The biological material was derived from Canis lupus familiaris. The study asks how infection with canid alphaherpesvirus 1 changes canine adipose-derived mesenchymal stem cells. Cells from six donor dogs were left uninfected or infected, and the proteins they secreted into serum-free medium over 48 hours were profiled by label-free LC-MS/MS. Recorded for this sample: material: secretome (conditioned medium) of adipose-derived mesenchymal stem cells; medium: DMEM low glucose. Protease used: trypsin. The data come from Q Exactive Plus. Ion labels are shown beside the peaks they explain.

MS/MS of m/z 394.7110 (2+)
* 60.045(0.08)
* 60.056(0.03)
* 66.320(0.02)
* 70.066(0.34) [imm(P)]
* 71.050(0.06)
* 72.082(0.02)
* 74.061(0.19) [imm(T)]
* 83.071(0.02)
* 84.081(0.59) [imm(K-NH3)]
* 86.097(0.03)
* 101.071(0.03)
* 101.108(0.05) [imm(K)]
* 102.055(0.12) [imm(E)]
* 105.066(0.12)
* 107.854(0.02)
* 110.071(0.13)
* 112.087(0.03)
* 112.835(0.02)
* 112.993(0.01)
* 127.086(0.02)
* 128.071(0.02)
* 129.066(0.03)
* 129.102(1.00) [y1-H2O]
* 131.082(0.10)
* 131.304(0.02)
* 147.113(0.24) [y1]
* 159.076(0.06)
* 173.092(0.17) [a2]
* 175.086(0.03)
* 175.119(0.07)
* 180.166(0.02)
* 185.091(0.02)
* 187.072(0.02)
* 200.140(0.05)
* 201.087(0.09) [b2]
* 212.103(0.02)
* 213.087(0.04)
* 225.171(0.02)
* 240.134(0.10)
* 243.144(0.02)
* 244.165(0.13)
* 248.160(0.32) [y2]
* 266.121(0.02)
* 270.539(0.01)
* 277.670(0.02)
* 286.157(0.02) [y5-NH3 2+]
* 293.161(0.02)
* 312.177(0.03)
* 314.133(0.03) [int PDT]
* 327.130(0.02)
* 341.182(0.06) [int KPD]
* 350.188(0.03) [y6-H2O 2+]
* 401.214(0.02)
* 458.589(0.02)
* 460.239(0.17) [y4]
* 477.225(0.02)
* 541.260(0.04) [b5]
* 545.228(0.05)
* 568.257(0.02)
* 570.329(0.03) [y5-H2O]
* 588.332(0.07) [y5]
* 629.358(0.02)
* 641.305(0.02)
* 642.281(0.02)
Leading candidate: AEKPDTK 80%